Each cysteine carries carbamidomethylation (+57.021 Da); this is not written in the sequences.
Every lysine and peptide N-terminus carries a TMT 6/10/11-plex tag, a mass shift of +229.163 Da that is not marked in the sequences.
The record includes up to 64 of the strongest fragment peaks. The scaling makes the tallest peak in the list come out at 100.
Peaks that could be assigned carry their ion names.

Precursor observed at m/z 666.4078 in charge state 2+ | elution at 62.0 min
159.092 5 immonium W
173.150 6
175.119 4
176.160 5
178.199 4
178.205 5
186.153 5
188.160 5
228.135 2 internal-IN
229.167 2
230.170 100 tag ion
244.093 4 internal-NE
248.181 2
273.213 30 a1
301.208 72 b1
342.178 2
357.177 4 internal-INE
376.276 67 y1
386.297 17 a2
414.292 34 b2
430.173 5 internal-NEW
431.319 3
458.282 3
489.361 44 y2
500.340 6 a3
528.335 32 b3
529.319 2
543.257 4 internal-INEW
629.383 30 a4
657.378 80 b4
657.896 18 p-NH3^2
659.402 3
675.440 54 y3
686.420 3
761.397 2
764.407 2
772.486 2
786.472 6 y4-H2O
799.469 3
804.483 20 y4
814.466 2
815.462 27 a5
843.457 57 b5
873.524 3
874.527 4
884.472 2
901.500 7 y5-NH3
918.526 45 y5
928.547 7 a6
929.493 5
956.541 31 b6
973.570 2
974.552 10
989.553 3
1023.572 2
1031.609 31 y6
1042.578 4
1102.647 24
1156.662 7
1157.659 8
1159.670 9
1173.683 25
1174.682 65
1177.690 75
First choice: AINEWLK
Reliability: almost certain
Theoretical neutral mass: 1330.8015 Da | Precursor mass error: -0.3 ppm | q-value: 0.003 | Source protein: Retinol dehydrogenase 7 (Rdh7, O88451) | Residues: 119-125 | Organism: Mus musculus | Measured neutral mass: 1330.801 Da | Cleavage: one end was not made by the enzyme

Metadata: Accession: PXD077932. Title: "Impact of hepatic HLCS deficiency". Sample source (organism): Mus musculus. Recorded for this sample: run type: fraction series; material: liver; genotype: Hlcs floxed; time: 24 h fasted; tmt mix: eGFP-injected control and iCre-injected Hlcs liver knockout; fraction: 10. The protease here was trypsin. The fragmentation method was HCD, and the measurements were made on Orbitrap Fusion Lumos.